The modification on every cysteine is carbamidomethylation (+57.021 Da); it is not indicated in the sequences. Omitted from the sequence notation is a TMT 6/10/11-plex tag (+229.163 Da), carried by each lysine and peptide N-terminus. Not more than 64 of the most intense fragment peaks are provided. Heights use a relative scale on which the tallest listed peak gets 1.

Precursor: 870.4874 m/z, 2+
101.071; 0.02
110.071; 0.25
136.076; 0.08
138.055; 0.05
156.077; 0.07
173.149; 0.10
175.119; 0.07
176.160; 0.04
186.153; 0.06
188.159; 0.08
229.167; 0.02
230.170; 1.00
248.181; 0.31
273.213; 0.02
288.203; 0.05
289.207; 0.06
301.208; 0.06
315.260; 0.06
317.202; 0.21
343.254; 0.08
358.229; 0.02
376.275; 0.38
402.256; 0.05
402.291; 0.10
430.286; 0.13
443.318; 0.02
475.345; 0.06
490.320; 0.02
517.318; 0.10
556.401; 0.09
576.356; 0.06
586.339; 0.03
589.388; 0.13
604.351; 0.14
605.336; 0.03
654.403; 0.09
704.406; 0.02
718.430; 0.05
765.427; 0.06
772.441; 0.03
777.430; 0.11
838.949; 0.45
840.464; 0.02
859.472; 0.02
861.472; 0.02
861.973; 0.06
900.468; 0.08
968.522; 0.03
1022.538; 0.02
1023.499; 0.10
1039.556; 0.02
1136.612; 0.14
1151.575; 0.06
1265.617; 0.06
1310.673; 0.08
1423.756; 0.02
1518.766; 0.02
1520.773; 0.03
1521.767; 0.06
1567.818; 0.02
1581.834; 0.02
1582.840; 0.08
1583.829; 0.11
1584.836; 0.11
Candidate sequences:
1) SISSPASYENVK, 99%
Elemental formula: C71[13C]8H128N16[15N]2O25
Monoisotopic mass: 1738.9507 Da
Precursor error: +5.5 ppm
Cleavages seen: 11 of 11
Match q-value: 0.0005
From protein: Rho-related GTP-binding protein RhoG (RHOG, A0A669CDC3)
Residues: 83-94
Observed mass: 1738.960 Da
Specificity: one end was not made by the enzyme
Matched peaks:
* 376.275 = y1
* 475.345 = y2
* 589.388 = y3
* 718.430 = y4
* 968.522 = y6
* 1039.556 = y7
* 1136.612 = y8
* 1310.673 = y10
* 1423.756 = y11
* 317.202 = b1
* 430.286 = b2
* 517.318 = b3
* 604.351 = b4
* 772.441 = b6
* 859.472 = b7
* 1022.538 = b8
* 1151.575 = b9
* 1265.617 = b10
* 586.339 = b4-18
* 289.207 = a1
* 402.291 = a2
* 576.356 = a4
* 861.472 = parent-18^2
* 861.973 = parent-17^2
* 136.076 = Y immonium
* 230.170 = cleaved tag

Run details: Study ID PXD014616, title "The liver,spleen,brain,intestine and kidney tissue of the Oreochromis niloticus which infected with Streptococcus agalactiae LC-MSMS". Sampled organism(s): Oreochromis niloticus niloticus. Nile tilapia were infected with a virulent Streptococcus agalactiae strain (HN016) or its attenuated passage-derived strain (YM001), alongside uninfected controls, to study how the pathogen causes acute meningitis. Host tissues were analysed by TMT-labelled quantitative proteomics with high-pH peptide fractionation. Conditions of this sample: fraction: 10. Protease: trypsin. The measurements used Q Exactive as the mass spectrometer and HCD for fragmentation.